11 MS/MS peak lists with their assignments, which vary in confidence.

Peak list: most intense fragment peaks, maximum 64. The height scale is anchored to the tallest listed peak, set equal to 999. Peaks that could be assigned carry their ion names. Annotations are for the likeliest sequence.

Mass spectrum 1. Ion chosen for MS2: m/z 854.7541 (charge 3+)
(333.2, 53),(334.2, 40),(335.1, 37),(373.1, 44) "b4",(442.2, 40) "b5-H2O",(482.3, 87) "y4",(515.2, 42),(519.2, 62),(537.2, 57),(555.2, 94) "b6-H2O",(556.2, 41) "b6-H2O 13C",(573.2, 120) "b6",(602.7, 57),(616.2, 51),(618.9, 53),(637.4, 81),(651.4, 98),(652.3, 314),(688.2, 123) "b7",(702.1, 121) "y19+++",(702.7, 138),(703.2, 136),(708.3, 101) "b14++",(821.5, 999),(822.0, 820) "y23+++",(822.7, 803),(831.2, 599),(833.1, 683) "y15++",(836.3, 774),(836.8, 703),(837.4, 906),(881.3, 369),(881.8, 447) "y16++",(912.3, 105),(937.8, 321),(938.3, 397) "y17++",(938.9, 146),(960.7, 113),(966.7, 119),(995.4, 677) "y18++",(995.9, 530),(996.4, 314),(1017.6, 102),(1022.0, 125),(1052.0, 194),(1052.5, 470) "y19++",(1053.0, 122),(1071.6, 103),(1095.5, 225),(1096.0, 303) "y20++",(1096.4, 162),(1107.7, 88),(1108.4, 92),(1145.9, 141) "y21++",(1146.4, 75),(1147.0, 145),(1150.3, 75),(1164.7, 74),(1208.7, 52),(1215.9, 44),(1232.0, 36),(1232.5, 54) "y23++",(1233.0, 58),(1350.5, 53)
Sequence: VGDTSIDLPEATCLIQISSHYGSR (90%)
Explained intensity: 33% | Cleavages seen: 10 of 23 | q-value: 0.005 | Order not fixed by the main ion series: G2-D3, E10-L14, I15-H20, Y21-R24

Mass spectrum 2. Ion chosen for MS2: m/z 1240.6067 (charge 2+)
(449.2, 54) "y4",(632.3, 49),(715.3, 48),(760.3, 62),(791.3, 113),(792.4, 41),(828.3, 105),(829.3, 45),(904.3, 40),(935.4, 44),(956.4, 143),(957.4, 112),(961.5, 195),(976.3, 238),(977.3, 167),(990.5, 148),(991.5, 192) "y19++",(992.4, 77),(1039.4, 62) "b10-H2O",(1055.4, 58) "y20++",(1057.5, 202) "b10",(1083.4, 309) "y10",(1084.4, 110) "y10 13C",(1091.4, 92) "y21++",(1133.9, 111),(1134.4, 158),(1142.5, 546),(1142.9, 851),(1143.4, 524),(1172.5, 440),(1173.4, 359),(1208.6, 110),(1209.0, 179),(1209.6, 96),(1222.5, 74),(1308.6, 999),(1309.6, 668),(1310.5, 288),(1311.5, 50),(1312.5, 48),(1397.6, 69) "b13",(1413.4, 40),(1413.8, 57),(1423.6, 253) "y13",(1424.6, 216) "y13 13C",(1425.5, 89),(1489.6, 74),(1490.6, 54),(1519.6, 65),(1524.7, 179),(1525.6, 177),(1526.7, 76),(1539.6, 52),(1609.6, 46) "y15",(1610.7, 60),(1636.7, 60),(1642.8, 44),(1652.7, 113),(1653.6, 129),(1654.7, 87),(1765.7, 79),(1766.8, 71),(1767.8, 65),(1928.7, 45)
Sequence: WIAQGLSDADLNLSTDM[Oxidation]AISNTK (70%); or anything else (30%)

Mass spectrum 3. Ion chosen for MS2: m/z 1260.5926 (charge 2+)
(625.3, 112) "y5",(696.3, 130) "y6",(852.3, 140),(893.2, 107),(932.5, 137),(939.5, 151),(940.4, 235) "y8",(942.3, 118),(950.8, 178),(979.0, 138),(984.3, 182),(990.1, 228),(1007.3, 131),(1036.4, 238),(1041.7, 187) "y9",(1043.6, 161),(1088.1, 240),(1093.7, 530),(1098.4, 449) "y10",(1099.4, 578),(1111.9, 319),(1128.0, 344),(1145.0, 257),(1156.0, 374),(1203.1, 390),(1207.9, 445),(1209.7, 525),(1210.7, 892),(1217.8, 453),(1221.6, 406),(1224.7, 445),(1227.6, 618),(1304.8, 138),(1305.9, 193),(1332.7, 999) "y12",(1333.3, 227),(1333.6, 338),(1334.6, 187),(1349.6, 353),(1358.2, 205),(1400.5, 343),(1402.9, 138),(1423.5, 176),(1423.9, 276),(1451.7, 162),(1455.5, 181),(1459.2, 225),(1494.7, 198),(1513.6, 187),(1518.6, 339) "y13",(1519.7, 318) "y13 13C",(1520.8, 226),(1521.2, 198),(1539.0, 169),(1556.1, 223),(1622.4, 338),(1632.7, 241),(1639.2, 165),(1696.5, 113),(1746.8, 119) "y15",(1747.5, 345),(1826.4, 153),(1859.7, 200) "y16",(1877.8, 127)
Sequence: MYDYSLDLWSFGTMLASMIFK with an M+1 precursor (80%); or anything else (20%)

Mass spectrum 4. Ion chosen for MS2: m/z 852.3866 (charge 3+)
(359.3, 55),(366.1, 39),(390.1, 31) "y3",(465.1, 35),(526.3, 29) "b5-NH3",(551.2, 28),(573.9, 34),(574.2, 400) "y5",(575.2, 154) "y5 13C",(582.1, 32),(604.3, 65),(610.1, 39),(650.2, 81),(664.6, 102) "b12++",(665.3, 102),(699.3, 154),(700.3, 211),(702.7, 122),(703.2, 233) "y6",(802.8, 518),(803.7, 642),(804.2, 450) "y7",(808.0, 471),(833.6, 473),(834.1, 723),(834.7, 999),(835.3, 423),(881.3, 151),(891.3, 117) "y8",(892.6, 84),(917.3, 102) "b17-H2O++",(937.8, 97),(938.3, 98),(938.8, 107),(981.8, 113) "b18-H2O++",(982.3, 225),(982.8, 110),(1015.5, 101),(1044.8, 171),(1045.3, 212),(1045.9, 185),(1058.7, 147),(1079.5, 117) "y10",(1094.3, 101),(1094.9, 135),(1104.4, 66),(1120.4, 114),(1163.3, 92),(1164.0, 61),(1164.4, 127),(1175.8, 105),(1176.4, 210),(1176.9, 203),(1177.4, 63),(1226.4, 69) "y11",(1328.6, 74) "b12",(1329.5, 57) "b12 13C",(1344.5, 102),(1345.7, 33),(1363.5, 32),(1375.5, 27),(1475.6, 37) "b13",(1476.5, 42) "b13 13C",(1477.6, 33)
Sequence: QDIADQETAENLFTSSTEPSENK with an M+1 precursor (90%)
Explained intensity: 20% | Cleavages seen: 7 of 22 | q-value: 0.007 | Order not fixed by the main ion series: Q1-L12, T14-S15, P19-S20, E21-K23

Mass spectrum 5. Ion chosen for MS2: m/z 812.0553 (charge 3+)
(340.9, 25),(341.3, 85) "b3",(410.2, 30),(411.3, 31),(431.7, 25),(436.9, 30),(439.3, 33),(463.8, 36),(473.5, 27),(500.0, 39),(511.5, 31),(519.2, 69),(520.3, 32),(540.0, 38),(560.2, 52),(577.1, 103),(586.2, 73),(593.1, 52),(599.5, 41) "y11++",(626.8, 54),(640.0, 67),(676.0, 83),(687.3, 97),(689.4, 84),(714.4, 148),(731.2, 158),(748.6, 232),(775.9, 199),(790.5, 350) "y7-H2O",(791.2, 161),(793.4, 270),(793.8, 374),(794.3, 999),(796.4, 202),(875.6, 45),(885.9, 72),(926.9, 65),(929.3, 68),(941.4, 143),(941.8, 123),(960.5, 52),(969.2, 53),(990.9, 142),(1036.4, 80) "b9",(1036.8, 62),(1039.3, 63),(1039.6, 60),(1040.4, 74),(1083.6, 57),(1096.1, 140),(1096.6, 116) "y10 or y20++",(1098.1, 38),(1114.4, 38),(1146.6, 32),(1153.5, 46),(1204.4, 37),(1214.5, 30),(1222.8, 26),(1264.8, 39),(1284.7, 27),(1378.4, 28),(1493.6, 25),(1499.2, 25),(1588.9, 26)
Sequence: QIVTSEKSYAETNSSSMEKGEK with an M+1 precursor (30%); or anything else (70%)

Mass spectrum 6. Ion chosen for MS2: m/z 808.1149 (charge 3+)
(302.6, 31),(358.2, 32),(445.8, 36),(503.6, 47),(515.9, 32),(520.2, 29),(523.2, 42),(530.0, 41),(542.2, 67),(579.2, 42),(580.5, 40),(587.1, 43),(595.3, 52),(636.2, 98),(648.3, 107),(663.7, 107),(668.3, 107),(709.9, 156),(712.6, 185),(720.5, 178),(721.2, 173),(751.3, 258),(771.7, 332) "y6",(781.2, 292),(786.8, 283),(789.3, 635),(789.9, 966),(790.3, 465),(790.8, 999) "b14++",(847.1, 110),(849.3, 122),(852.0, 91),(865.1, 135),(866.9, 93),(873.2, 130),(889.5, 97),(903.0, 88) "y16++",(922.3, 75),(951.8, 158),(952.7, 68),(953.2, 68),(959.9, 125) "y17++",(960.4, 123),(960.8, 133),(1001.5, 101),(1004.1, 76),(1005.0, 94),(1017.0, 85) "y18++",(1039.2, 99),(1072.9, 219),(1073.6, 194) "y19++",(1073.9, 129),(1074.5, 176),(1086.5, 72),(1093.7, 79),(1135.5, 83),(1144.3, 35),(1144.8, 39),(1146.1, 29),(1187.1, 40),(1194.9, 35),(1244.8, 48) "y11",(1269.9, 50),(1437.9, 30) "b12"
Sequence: YILLDAPLMFFIAAAVYSFKK with an M+1 precursor (75%); or anything else (25%)

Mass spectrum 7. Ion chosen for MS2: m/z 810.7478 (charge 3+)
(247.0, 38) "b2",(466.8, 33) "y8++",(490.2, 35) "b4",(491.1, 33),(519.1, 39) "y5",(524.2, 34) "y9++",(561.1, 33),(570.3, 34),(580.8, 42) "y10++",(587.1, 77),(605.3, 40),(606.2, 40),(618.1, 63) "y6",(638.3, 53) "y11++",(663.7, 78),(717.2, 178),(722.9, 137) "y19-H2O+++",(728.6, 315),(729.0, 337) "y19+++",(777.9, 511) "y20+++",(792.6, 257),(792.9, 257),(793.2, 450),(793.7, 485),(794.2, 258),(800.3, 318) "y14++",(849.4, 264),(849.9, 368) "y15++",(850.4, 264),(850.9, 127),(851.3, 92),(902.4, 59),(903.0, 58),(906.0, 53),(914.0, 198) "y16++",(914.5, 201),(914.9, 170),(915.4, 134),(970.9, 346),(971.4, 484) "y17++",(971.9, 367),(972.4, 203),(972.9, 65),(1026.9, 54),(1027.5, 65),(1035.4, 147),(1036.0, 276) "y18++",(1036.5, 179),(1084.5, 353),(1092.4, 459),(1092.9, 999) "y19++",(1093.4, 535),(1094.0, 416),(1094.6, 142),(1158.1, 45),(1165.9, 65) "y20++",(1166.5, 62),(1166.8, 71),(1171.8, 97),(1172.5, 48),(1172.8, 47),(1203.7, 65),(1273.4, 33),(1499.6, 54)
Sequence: VFNENEVPLLDLDKWVNSNGK (99%)
Explained intensity: 34% | Cleavages seen: 13 of 20 | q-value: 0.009 | Order not fixed by the main ion series: P8-L10, K14-W15, N17-K21

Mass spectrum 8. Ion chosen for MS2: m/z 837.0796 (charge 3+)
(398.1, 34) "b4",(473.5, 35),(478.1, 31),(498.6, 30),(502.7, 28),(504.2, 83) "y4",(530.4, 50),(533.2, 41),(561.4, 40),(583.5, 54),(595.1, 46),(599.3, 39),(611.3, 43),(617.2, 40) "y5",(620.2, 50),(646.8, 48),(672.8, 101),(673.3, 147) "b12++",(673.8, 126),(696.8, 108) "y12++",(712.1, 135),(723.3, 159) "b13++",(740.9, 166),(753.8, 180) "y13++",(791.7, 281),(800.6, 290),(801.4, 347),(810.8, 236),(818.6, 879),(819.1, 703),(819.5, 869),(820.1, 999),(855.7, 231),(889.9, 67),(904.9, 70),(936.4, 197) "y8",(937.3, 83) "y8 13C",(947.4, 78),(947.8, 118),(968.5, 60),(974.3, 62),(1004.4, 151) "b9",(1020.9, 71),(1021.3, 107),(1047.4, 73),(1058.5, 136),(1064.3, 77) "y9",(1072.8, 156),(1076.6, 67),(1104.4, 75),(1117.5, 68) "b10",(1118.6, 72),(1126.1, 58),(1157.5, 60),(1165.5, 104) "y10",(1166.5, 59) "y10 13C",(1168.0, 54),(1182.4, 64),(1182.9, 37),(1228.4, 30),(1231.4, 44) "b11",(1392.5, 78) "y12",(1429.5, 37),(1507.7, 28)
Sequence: NGLLSNNQYINLTQCDTLEDLK (90%)
Explained intensity: 18% | Cleavages seen: 9 of 21 | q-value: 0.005 | Order not fixed by the main ion series: N1-L4, S5-Y9, C15-T17, E19-K22

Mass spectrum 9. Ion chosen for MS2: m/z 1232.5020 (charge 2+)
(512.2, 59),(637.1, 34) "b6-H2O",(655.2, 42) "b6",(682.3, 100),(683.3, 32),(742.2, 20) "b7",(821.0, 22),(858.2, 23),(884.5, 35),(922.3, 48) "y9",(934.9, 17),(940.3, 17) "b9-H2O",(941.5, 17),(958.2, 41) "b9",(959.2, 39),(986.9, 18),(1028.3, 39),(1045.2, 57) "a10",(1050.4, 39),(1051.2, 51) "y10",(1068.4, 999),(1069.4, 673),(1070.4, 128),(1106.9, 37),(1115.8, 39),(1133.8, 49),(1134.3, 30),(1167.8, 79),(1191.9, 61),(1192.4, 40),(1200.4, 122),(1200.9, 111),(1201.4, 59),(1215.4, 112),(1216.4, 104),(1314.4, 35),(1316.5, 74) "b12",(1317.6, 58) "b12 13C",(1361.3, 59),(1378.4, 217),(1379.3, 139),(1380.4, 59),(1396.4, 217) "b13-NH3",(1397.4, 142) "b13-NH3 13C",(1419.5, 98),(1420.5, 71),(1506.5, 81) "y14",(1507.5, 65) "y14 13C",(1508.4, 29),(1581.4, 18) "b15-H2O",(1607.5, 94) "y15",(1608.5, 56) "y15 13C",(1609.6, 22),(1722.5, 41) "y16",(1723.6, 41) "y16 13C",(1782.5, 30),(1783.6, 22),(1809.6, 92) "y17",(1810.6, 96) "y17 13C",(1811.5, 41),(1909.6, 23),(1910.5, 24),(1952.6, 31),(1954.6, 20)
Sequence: GYEASFSDTDSRPEGMNNSDAIT (80%); or anything else (20%)

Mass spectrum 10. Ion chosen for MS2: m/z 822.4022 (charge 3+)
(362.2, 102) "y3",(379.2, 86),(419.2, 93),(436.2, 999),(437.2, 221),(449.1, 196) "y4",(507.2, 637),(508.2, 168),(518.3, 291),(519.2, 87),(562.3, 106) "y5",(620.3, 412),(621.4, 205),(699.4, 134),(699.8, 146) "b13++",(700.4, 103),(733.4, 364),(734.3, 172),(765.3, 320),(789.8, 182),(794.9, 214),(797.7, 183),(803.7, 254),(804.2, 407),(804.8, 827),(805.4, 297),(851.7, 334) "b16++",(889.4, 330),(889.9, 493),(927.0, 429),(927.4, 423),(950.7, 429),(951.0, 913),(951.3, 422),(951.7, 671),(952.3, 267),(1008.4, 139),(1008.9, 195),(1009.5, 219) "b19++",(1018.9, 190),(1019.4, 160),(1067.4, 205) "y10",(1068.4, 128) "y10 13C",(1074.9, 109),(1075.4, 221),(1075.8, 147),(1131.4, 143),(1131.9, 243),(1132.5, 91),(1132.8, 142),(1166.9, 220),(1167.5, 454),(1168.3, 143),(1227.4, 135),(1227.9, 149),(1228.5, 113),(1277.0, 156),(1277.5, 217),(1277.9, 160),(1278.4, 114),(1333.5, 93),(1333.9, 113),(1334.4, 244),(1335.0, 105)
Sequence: WIAQGLSDADLN[Deamidated]LSTDMAISNTK (35%); or anything else (65%)

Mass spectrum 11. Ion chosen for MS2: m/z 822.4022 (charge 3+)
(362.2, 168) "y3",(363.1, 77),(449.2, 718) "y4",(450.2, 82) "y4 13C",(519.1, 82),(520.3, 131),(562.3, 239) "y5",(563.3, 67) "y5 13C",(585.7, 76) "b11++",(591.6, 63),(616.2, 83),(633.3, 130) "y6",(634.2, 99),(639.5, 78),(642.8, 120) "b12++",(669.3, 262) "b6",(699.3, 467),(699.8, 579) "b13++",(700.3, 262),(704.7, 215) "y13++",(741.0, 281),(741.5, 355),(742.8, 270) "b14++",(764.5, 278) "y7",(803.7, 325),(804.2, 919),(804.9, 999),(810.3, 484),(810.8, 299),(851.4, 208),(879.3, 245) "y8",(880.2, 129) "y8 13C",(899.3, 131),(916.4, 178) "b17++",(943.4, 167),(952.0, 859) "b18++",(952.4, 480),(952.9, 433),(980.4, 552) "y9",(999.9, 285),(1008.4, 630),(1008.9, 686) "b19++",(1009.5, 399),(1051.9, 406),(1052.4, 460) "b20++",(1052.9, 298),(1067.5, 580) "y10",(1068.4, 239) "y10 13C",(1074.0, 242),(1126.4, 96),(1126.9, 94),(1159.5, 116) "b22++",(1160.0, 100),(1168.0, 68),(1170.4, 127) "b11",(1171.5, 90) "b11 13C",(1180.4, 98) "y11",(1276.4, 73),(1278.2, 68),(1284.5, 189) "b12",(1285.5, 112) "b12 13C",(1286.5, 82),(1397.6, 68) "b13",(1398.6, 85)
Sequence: WIAQGLSDADLNLSTDMAISNTK with an M+1 precursor (50%); or WIAQGLSDADLN[Deamidated]LSTDMAISNTK (30%); or anything else (20%)

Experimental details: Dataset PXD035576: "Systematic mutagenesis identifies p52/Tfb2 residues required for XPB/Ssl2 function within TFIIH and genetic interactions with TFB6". Sample species: Saccharomyces cerevisiae. Peptides were generated by digestion with trypsin. MS instrument: Orbitrap Eclipse. MS2 resolution: low (0.5 m/z tolerance).